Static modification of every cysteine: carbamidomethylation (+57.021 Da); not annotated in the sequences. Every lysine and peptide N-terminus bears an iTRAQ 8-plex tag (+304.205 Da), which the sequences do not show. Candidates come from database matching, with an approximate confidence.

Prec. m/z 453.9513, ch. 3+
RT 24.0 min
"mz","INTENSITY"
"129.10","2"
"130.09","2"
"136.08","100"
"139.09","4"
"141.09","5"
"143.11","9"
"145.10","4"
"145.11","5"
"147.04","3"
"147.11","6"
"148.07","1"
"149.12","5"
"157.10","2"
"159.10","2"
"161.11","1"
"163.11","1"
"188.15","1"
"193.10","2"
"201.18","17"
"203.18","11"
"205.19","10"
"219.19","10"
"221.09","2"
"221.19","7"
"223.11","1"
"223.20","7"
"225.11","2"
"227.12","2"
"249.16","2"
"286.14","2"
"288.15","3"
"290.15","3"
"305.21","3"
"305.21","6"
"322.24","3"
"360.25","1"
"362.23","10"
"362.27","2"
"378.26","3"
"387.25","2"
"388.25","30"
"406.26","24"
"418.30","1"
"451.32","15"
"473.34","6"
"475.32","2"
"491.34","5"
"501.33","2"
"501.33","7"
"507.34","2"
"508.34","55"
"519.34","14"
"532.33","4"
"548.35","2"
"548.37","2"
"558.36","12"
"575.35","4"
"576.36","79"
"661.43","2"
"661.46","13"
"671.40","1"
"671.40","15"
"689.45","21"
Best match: TLGLYGK
Estimated probability: 0.70
Other contenders: TLGIYGK (prob. 0.25)
I/L variants: identical fragment masses.
Neutral mass: 1358.832 Da
Peak annotations under the best match:
451.32,y1
508.34,y2
671.40,y3
406.26,b1
519.34,b2
576.36,b3
689.45,b4
501.33,b2-H2O
558.36,b3-H2O
378.26,a1
491.34,a2
548.37,a3
661.46,a4
193.10,internal YG-CO
221.09,internal YG
136.08,immonium Y

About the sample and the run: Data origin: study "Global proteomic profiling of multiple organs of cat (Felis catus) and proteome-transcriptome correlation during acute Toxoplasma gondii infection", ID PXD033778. The sample was sourced from Felis catus. Sample details: time: 7 days post-infection. Digested with trypsin. Spectra were acquired on TripleTOF 5600.